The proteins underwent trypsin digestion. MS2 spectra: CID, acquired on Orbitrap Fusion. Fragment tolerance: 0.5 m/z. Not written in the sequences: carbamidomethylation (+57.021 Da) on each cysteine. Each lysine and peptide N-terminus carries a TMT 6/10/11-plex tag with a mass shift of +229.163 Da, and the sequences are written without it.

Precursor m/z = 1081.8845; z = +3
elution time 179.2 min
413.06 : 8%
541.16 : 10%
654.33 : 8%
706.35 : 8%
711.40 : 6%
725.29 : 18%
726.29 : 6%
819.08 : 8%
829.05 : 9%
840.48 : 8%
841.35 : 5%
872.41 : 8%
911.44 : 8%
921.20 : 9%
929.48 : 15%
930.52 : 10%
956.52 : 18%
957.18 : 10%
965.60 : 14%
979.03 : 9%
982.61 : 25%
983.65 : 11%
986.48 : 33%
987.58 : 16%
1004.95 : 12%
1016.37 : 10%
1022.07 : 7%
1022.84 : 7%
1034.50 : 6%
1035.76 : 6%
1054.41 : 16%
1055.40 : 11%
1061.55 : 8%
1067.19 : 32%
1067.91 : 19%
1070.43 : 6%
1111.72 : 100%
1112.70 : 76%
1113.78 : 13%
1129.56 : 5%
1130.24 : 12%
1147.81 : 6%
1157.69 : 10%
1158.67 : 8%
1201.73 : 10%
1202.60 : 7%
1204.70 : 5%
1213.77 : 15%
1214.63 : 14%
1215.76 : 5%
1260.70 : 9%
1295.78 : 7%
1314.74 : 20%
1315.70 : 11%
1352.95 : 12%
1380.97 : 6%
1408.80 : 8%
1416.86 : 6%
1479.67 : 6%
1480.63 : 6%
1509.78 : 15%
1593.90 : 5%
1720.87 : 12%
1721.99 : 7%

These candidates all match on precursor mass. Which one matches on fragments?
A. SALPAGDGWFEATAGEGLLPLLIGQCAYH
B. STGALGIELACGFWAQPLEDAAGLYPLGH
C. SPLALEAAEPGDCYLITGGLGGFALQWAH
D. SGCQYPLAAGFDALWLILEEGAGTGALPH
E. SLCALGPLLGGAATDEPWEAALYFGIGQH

The answer is C, SPLALEAAEPGDCYLITGGLGGFALQWAH. b and y ions with a match: 3 for A, 3 for B, 17 for C, 2 for D and 1 for E.

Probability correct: 99%
Labelled peaks: 413.06 y3 | 541.16 y4 | 654.33 y5 | 711.40 b5 | 725.29 y6 | 726.29 y6 M+1 | 840.48 b6 | 841.35 b6 M+1 | 872.41 y7 | 911.44 b7 or y8-H2O | 929.48 y8 | 930.52 y8 M+1 | 956.52 b16-H2O²⁺ | 965.60 b16²⁺ | 982.61 b8 | 983.65 b8 M+1 | 986.48 y9 | 987.58 y9 M+1 | 1016.37 b17²⁺ | 1035.76 b18-H2O²⁺ | 1067.19 y20²⁺ | 1111.72 b9 | 1112.70 b9 M+1 | 1129.56 b20²⁺ | 1213.77 y12 | 1214.63 y12 M+1 | 1295.78 b24²⁺ | 1314.74 y13 | 1315.70 y13 M+1 | 1380.97 b12